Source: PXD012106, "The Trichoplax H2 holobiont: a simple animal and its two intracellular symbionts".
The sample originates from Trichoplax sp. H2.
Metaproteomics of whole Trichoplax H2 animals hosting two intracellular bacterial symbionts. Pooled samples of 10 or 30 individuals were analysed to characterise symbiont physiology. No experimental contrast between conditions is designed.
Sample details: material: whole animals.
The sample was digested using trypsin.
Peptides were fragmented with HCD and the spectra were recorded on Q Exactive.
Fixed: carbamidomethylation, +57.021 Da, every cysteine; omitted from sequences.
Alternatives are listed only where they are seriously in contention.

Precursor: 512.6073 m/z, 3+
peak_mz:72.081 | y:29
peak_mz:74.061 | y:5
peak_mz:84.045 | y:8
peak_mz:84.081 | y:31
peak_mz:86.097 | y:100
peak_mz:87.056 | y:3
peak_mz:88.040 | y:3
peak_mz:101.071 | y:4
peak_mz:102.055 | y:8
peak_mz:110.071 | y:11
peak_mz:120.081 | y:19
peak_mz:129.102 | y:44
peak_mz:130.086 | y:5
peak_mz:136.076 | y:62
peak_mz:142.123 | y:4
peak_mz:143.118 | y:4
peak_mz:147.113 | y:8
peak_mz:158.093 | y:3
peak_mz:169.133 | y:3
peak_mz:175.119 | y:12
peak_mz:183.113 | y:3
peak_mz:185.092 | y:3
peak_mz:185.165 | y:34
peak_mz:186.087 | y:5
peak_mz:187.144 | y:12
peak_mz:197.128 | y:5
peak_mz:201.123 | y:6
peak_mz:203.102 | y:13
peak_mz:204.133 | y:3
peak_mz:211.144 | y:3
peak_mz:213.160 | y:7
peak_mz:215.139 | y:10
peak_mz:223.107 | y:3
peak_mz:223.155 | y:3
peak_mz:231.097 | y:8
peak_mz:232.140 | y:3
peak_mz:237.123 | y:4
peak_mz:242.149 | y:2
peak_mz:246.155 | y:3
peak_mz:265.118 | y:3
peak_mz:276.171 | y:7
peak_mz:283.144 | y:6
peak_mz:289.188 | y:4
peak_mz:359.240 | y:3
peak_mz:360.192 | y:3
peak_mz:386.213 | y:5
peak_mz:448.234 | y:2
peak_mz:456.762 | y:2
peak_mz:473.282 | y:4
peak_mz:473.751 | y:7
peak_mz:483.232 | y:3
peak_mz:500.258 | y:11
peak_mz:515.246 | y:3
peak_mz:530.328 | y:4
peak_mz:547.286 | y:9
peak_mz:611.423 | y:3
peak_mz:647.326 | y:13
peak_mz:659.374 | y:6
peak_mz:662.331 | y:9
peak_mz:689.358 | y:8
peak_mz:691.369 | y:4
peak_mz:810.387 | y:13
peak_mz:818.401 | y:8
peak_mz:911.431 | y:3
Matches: {"LVTEFKESENIAR": "secure, 99%"}
Formula: C67H110N18O23
Calculated monoisotopic mass: 1534.7991 Da
Mass error: +0.6 ppm
Share of listed intensity explained: 48%
Backbone bonds with an ion: 9 of 12
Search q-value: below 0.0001
Measured neutral mass: 1534.800 Da
Fragment matches: y(1)+ at 175.12, y(2)+ at 246.16, y(3)+ at 359.24, y(4)+ at 473.28, y(6)+ at 689.36, y(7)+ at 818.40, y(8)++ at 473.75, y(9)++ at 547.29, y(11)++ at 662.33, b(2)+ at 213.16, y(1)-NH3+ at 158.09, a(2)+ at 185.17, V immonium at 72.08, T immonium at 74.06, E-H2O immonium at 84.05, K-NH3 immonium at 84.08, L/I immonium at 86.10, N immonium at 87.06, E immonium at 102.06, F immonium at 120.08
Probable second peptide in the scan: LTYFNGPGR [z=2] - b(2)+ at 215.14, y(2)+ at 232.14, y(4)+ at 386.21, y(5)+ at 500.26, y(6)+ at 647.33, y(7)+ at 810.39